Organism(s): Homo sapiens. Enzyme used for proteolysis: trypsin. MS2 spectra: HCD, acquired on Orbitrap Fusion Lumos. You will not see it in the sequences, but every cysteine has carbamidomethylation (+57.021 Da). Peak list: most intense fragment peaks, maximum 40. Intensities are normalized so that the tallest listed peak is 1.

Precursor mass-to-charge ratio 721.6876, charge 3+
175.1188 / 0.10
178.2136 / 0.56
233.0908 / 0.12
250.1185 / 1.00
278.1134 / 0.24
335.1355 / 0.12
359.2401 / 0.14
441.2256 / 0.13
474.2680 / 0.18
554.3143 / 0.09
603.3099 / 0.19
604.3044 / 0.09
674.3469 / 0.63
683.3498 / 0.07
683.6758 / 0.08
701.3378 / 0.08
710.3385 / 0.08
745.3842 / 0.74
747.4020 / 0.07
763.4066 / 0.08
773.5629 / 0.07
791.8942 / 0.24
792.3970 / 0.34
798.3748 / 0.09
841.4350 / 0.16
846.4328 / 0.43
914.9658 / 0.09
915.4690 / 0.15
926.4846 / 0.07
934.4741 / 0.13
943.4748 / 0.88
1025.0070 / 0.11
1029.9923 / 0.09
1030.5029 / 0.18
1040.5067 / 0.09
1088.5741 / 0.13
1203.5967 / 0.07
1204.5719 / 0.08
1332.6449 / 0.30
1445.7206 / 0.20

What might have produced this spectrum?
NYGFVHIEDK[GG]TAAEDAIR
Certainty: 99%

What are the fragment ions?
250.1185 a2
943.4748 y16++
745.3842 y7
674.3469 y6
846.4328 y8
792.3970 y13++ iso1
1332.6449 y11
791.8942 y13++
278.1134 b2
1445.7206 y12
603.3099 y5
474.2680 y4
841.4350 y14++
915.4690 y15++ iso1
359.2401 y3
1088.5741 y9
441.2256 GFVH internal
934.4741 y16-H2O++
335.1355 b3
1025.0070 y17++
175.1188 y1
914.9658 y15++
683.6758 y17+++
1203.5967 y10